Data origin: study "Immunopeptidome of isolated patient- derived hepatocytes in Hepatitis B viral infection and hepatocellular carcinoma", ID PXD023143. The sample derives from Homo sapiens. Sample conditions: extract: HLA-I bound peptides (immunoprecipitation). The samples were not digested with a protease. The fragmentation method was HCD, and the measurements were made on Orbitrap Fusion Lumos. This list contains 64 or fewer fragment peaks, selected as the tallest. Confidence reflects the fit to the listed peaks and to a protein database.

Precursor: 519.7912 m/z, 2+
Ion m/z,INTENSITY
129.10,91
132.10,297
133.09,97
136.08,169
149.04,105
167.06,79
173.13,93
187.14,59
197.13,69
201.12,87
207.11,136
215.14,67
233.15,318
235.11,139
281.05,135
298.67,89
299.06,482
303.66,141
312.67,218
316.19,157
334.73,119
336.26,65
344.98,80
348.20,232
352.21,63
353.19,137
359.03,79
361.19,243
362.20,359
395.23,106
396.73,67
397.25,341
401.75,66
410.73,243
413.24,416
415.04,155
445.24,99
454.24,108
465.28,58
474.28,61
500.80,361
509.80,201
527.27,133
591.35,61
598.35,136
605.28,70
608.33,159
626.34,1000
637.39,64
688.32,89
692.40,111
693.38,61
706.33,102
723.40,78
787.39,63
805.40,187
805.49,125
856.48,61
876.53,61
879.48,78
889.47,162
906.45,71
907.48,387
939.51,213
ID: VPRWSPPSI (0.99)
Formula: C49H75N13O12
Calculated monoisotopic mass: 1037.5658 Da
Mass error: +2.0 ppm
Intensity explained: 44%
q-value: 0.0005
Protein match: SEC14-like protein 1 (SEC14L1, Q92503)
Protein's organism: Homo sapiens
Observed mass: 1037.568 Da
Peak assignments:
- y1, 132.10
- b2, 197.13
- y2-H2O, 201.12
- y3, 316.19
- b6-H2O^2+, 353.19
- b6^2+, 362.20
- y4-H2O, 395.23
- b7^2+, 410.73
- y4, 413.24
- b8-H2O^2+, 445.24
- b8^2+, 454.24
- int PRWS, 527.27
- a5, 598.35
- b5-H2O, 608.33
- b5, 626.34
- b6, 723.40
- a8, 879.48
- b8-H2O, 889.47
- b8, 907.48
- y8, 939.51